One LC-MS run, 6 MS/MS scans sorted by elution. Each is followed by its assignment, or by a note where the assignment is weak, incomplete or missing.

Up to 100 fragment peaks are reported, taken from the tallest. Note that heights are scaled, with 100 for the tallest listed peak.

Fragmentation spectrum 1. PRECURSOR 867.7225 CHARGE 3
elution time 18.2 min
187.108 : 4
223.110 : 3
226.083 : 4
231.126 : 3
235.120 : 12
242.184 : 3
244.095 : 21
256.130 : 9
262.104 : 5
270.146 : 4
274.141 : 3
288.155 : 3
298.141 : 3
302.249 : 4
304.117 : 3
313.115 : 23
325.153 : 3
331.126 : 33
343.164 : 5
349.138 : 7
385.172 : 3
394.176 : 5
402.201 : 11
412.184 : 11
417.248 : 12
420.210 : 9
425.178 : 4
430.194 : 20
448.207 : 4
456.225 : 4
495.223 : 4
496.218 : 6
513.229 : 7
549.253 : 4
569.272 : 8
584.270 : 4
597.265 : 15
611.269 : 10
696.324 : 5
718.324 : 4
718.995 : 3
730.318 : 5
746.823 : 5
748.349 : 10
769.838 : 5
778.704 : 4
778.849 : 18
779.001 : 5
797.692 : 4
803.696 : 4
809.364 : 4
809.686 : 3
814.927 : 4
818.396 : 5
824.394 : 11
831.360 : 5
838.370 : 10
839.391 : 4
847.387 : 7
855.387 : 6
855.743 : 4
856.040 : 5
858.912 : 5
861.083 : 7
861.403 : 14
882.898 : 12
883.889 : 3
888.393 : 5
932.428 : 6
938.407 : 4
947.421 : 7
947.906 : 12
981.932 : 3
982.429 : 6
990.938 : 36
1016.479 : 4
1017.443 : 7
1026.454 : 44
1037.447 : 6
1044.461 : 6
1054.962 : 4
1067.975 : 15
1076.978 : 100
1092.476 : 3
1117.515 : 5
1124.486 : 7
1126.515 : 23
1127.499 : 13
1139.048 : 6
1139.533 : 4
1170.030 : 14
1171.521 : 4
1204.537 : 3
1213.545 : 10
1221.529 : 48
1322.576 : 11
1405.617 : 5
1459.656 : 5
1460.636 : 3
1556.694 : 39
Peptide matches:
- SSSSVTASEAHPHTPSSSDESDLER at M+1: near certain, 99%
Theoretical neutral mass: 2599.1270 Da
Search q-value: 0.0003
Order not fixed by the main ion series: S17-D19, E20-D22, L23-R25
Fragment matches: 187.108 internal-SV, 235.120 internal-HP, 244.095 b3-18, 256.130 internal-SSV-18, 262.104 b3, 270.146 internal-SVT-18, 274.141 internal-SSV, 288.155 internal-SVT, 331.126 b4-18, 349.138 b4, 417.248 y3, 420.210 a5, 425.178 internal-SEAH, 430.194 b5-18, 448.207 b5, 549.253 b6, 611.269 y11^2, 730.318 y13^2, 748.349 y6, 769.838 y14-18^2, 778.849 y14^2, 809.364 y23^3, 838.370 y15-18^2, 847.387 y15^2, 882.898 y16^2, 938.407 y17-18^2, 947.421 y17^2, 981.932 y18-18^2, 982.429 b20-18^2, 990.938 y18^2, 1017.443 y19-18^2, 1026.454 y19^2, 1037.447 y9, 1044.461 b11, 1067.975 y20-18^2, 1076.978 y20^2, 1117.515 y21-18^2, 1124.486 y10, 1126.515 y21^2, 1170.030 y22^2, 1204.537 y23-18^2, 1213.545 y23^2, 1221.529 y11, 1322.576 y12, 1556.694 y14

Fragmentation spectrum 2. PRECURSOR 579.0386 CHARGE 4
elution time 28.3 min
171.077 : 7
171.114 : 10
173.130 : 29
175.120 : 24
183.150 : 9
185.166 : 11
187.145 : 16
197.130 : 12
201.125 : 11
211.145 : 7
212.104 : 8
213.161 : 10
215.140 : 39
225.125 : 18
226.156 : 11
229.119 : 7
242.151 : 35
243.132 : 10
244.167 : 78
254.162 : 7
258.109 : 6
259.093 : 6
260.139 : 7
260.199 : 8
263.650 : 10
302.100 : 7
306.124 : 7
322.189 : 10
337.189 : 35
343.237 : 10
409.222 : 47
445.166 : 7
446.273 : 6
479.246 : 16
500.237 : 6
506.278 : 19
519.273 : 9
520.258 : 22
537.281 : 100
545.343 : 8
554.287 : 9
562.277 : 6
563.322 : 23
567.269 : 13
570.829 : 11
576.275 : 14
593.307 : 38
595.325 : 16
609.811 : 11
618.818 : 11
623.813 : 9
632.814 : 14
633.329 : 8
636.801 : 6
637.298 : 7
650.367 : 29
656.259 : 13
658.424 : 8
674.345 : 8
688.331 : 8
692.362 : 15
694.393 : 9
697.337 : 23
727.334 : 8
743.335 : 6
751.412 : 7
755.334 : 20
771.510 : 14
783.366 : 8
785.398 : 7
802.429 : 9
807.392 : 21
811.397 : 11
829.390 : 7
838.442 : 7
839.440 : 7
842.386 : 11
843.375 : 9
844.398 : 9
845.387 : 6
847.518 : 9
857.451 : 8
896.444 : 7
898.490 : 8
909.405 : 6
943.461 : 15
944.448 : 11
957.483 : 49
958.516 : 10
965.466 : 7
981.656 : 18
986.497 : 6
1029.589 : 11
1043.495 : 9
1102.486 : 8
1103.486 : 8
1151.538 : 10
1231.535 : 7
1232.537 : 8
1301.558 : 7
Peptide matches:
- LQEEMVQREEAESTLQSFR at M+3: near certain, 99%
Theoretical neutral mass: 2309.0958 Da
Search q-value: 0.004
Order not fixed by the main ion series: L1-Q2, M5-E10, A11-E12
Fragment matches: 175.120 y1, 225.125 b2-17, 242.151 b2, 260.139 y4-18^2, 322.189 y2, 409.222 y3, 500.237 b4, 519.273 y4-18, 520.258 y4-17, 537.281 y4, 636.801 b10^2, 637.298 b10^2+i, 650.367 y5, 751.412 y6, 838.442 y7, 839.440 y7+i

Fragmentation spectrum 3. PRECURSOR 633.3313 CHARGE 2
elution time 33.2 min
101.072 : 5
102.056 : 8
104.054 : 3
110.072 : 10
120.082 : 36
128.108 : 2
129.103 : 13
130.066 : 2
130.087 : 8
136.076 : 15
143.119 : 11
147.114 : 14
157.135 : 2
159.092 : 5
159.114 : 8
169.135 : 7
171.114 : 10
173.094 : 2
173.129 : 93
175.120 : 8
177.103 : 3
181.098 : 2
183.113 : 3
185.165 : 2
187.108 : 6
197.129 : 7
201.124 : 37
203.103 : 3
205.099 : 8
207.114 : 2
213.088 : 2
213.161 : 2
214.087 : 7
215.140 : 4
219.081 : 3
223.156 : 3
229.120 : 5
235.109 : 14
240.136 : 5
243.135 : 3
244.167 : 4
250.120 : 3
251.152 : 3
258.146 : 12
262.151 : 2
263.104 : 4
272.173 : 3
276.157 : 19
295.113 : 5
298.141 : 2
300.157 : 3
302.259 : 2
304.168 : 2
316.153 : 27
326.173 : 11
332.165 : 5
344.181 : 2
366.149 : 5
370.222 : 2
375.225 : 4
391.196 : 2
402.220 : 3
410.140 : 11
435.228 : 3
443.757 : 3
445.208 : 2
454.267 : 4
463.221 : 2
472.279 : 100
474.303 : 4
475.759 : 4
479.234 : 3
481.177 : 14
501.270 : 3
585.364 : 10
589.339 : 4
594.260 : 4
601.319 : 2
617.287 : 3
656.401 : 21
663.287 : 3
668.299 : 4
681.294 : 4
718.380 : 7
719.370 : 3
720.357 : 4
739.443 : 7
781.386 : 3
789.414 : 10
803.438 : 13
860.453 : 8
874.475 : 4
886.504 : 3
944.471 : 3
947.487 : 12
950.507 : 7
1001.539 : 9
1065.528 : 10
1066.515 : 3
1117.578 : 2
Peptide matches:
- SLDFM[Oxidation]AIPVEK: near certain, 99%
Theoretical neutral mass: 1264.6373 Da
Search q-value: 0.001
Order not fixed by the main ion series: S1-L2
Fragment matches: 102.056 imm(E), 104.054 imm(M), 120.082 imm(F), 129.103 y1-18, 130.087 y1-17, 147.114 y1, 169.135 internal-PV-28, 173.129 a2, 183.113 b2-18, 197.129 internal-PV, 201.124 b2, 219.081 internal-M[Oxidation]A, 229.120 internal-LD, 235.109 internal-DF-28, 258.146 y2-18, 263.104 internal-DF, 276.157 y2, 295.113 internal-FM[Oxidation], 298.141 b3-18, 316.153 b3, 326.173 internal-PVE, 332.165 internal-M[Oxidation]AI, 366.149 internal-FM[Oxidation]A, 370.222 y7-64^2, 375.225 y3, 402.220 y7^2, 410.140 internal-DFM[Oxidation], 435.228 a4, 443.757 y8-64^2, 445.208 b4-18, 454.267 y4-18, 463.221 b4, 472.279 y4, 475.759 y8^2, 479.234 internal-FM[Oxidation]AI, 481.177 internal-DFM[Oxidation]A, 585.364 y5, 656.401 y6, 663.287 b6-18, 681.294 b6, 739.443 y7-64, 803.438 y7, 886.504 y8-64, 950.507 y8, 1001.539 y9-64, 1065.528 y9

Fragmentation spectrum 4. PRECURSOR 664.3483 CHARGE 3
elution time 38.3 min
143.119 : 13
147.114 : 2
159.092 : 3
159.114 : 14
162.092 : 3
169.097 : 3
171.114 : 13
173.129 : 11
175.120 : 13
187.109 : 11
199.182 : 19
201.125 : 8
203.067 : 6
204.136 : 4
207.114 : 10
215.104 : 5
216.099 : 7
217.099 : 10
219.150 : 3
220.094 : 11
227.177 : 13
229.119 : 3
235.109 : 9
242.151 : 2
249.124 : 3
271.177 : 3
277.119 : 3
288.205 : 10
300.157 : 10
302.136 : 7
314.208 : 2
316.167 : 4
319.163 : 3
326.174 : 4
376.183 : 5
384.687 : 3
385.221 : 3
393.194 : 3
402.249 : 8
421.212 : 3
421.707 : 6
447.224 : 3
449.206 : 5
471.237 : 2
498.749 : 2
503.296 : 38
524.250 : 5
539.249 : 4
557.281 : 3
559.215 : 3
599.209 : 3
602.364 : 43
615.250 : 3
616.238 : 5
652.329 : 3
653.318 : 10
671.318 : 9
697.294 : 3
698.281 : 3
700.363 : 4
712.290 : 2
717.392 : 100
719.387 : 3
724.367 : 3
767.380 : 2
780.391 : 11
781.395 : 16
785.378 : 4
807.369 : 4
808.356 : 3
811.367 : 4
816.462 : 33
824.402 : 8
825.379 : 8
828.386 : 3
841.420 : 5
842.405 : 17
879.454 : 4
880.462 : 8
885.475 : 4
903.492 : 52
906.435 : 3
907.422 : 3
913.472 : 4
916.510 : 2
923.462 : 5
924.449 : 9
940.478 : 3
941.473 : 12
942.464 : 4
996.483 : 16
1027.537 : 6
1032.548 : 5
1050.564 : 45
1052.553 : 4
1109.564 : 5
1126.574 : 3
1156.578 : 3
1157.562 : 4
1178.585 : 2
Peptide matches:
- ILSQNNN[Deamidated]GVFSVDVTNLR: toss-up, 45%
- ILSQN[Deamidated]NNGVFSVDVTNLR: long shot, 25%
- ILSQNN[Deamidated]NGVFSVDVTNLR: long shot, 20%
The peaks do not settle the modification site.
Fragment matches, taking the likeliest candidate: 159.114 internal-SV-28, 169.097 internal-SV-18, 173.129 internal-LS-28, 175.120 y1, 187.109 internal-SV, 199.182 a2, 201.125 internal-LS, 207.114 internal-FS-28, 215.104 internal-VD, 216.099 internal-SQ, 217.099 internal-FS-18, 227.177 b2, 235.109 internal-FS, 271.177 y2-17, 288.205 y2, 302.136 internal-SVD, 314.208 b3, 385.221 y3-17, 402.249 y3, 449.206 internal-FSVD, 503.296 y4, 602.364 y5, 700.363 y6-17, 717.392 y6, 785.378 b7, 816.462 y7, 825.379 b8-17, 842.405 b8, 885.475 y8-18, 903.492 y8, 923.462 b9-18, 924.449 b9-17, 941.473 b9, 1032.548 y9-18, 1050.564 y9, 1157.562 b11-18

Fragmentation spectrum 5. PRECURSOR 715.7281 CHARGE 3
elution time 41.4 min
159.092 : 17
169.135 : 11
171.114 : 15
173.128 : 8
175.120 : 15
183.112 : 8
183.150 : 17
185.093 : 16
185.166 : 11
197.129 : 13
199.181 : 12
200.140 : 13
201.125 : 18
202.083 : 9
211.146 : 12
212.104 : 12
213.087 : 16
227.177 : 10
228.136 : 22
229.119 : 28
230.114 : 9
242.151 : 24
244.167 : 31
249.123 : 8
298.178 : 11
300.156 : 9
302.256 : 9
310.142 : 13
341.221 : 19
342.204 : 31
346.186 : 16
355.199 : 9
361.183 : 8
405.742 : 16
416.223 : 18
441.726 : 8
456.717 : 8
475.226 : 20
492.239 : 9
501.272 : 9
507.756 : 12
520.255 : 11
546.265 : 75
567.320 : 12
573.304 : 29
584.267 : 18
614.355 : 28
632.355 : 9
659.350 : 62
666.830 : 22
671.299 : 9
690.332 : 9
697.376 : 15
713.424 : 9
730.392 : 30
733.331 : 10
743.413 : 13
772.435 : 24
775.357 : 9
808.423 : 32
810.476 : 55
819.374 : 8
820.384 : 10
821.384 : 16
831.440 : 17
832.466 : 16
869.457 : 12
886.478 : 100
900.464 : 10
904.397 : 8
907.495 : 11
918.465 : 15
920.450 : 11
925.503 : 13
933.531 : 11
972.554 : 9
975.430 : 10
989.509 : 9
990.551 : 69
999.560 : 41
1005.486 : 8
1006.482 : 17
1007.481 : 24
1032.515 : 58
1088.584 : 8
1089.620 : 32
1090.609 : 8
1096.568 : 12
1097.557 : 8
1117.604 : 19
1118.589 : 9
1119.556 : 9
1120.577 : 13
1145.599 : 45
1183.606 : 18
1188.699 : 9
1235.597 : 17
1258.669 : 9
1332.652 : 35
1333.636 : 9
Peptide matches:
- ERFSPLTSNLINLLAENGR at M+1: near certain, 99%
Theoretical neutral mass: 2143.1386 Da
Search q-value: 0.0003
Order not fixed by the main ion series: E1-S4, P5-L6, N17-G18
Fragment matches: 175.120 y1, 298.178 internal-SPL, 341.221 internal-NLI, 346.186 y3, 416.223 b7^2, 475.226 y4, 507.756 b9-18^2, 520.255 b4, 546.265 y5, 573.304 b10^2, 659.350 y6, 730.392 b6, 743.413 b13^2, 772.435 y7, 831.440 b7, 869.457 y8-17, 886.478 y8, 900.464 b8-18, 918.465 b8, 999.560 y9, 1032.515 b9, 1117.604 a10, 1145.599 b10

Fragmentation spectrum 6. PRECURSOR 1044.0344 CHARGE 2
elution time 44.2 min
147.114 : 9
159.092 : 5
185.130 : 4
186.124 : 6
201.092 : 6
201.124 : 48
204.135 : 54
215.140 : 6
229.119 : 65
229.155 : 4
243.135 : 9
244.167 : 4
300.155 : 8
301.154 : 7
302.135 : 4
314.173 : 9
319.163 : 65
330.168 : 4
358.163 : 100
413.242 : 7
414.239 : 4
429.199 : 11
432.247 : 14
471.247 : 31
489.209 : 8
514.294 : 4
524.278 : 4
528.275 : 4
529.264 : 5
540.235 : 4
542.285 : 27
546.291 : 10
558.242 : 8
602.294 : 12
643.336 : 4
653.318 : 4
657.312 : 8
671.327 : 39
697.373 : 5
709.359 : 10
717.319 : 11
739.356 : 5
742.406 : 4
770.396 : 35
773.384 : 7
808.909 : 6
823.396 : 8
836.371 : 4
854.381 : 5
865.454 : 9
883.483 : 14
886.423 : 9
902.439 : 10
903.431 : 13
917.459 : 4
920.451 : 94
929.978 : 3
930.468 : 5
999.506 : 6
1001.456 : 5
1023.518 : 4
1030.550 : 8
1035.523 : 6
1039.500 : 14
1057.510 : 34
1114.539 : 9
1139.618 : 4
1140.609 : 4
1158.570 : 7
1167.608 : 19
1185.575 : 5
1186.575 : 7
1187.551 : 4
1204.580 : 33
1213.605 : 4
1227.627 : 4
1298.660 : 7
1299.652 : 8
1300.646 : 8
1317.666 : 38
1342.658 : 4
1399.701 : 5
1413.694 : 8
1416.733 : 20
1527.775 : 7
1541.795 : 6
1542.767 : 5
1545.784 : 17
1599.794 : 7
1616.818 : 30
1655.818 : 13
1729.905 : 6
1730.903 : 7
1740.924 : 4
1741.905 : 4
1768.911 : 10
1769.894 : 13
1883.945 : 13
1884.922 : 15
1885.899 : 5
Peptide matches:
- DLEIAEVLFHPNYNIN[Deamidated]GK: near certain, 99%
Theoretical neutral mass: 2086.0371 Da
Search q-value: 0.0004
Order not fixed by the main ion series: D1-L2
Fragment matches: 147.114 y1, 185.130 internal-IA, 186.124 y2-18, 201.124 a2, 204.135 y2, 215.140 internal-LE-28, 229.119 b2, 243.135 internal-LE, 300.155 internal-AEV, 301.154 y3-18, 302.135 y3-17, 314.173 internal-EIA, 319.163 y3, 330.168 a3, 358.163 b3, 413.242 internal-IAEV, 414.239 y4-18, 432.247 y4, 471.247 b4, 489.209 internal-PNYN, 524.278 b5-18, 529.264 y9^2, 542.285 b5, 546.291 y5, 602.294 internal-PNYNI, 643.336 a6, 653.318 b6-18, 671.327 b6, 709.359 y6, 717.319 internal-PNYNIN[Deamidated], 742.406 a7, 770.396 b7, 808.909 y14^2, 823.396 y7, 865.454 y15^2, 883.483 b8, 903.431 y8-17, 920.451 y8, 929.978 y16^2, 1030.550 b9, 1035.523 precursor-17^2, 1057.510 y9, 1139.618 a10, 1167.608 b10, 1187.551 y10-17, 1204.580 y10, 1300.646 y11-17, 1317.666 y11, 1399.701 y12-17, 1416.733 y12, 1527.775 y13-18, 1545.784 y13, 1599.794 y14-17, 1616.818 y14, 1655.818 b14, 1729.905 y15, 1730.903 y15+i, 1768.911 b15

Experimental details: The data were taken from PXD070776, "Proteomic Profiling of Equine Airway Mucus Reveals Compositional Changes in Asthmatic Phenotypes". The material is from Equus caballus. The study asks how the protein composition of airway mucus changes in equine asthma. Mucus was isolated from bronchoalveolar lavage fluid of healthy horses and of horses with mild to moderate or severe asthma, mostly in technical triplicate, and quantified by label-free proteomics. Sample details: material: airway mucus from bronchoalveolar lavage fluid; extract: Alcian Blue precipitated mucus pellet, FASP tryptic digest. Protease used: trypsin. Acquisition details: instrument Q Exactive HF, fragmentation HCD.